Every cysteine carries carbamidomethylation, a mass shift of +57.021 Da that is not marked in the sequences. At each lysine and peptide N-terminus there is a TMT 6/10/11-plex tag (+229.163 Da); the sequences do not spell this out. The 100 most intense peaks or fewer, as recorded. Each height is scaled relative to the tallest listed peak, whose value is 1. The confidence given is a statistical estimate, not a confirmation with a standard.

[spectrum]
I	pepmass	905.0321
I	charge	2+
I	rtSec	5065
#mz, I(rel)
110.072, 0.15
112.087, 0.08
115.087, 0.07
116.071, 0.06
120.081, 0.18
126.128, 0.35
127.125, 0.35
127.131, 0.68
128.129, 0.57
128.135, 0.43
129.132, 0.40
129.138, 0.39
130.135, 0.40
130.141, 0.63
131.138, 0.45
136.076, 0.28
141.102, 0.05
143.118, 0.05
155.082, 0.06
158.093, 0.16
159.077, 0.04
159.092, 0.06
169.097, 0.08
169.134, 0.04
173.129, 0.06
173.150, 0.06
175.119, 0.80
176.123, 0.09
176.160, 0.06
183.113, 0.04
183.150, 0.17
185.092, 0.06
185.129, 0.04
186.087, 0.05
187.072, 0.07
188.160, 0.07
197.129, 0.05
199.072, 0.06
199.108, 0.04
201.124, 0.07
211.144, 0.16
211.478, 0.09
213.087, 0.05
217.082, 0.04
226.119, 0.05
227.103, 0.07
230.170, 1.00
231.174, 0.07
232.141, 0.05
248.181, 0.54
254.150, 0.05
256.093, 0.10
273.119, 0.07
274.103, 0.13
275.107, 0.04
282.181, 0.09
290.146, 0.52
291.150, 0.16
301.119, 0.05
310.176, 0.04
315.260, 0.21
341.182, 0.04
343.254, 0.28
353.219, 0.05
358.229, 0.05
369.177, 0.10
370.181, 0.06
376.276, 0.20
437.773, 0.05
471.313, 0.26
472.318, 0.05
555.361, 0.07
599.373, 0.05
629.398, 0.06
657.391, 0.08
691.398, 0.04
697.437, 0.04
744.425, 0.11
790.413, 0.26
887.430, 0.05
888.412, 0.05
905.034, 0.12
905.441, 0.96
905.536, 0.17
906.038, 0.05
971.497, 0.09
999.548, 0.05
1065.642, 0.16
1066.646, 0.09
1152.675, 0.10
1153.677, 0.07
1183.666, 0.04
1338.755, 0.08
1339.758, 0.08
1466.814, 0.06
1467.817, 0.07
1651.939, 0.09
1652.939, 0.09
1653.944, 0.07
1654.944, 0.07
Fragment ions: 230.170: whole tag, 175.119: y1, 127.131: tag reporter, 130.141: tag reporter, 128.129: tag reporter, 131.138: tag reporter, 128.135: tag reporter, 130.135: tag reporter, 129.132: tag reporter, 129.138: tag reporter, 126.128: tag reporter, 127.125: tag reporter, 343.254: b1, 471.313: b2, 315.260: a1, 905.536: precursor 2+ isotope, 158.093: y1-NH3, 1065.642: y11, 905.034: precursor 2+, 744.425: b4, 1152.675: y12, 1066.646: y11 isotope, 176.123: y1 isotope, 282.181: internal-API, 657.391: b3, 112.087: imm. R-NH3, 1338.755: y13, 1339.758: y13 isotope, 1153.677: y12 isotope, 555.361: y5, 1467.817: y14 isotope, 231.174: whole tag isotope, 1466.814: y14, 159.092: imm. W, 629.398: a3, 999.548: b7, 906.038: precursor 2+ 2nd isotope, 353.219: internal-IAAP, 232.141: y2, 472.318: b2 isotope, 697.437: y7, 1183.666: b9
Possible peptides:
* IQWSPSAIAAPILGR - secure
Chemical formula: C81[13C]4H138N21[15N]O21
Calculated mass: 1808.0511 Da
Precursor error: -0.8 ppm
Explained intensity: 59%
Order not fixed by the main ion series: P5-A7, P11-L13

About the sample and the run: The sample material stems from Synechococcus elongatus PCC 7942 = FACHB-805. For digestion, trypsin was used. The data come from Q Exactive HF.